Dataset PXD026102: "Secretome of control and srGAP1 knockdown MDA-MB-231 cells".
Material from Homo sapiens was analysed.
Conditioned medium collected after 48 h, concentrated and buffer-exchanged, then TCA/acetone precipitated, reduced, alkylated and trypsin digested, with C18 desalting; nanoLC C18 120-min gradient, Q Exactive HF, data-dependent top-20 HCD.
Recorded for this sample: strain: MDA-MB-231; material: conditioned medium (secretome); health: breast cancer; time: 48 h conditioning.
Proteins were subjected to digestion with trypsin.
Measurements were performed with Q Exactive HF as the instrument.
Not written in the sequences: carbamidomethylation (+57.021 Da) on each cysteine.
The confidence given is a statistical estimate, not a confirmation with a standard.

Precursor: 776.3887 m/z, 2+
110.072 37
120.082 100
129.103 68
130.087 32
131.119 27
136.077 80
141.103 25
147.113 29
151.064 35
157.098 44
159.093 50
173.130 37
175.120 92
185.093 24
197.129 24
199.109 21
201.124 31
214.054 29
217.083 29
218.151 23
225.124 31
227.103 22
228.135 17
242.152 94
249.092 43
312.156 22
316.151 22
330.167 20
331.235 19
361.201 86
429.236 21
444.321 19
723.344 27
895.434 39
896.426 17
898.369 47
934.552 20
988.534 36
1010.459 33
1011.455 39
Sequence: TM[Oxidation]SEVGGSVEDLIAK
Match confidence: 0.90
Calculated monoisotopic mass: 1550.7498 Da; Error: +8.4 ppm; Matched intensity: 23%; Bond coverage: 6 of 14; Protein: Cathepsin D (CTSD, P07339); Protein positions: 35-49; Species: Homo sapiens; Order not shown by the fragments: T1-M2, S3-V5, G6-D11
Annotated peaks: 129.103 -> y_1-H2O, 130.087 -> y_1-NH3, 147.113 -> y_1, 185.093 -> b_2-CH4SO, 201.124 -> y_2-NH3, 218.151 -> y_2, 249.092 -> b_2, 331.235 -> y_3, 429.236 -> y_8-NH3^2, 444.321 -> y_4, 988.534 -> y_10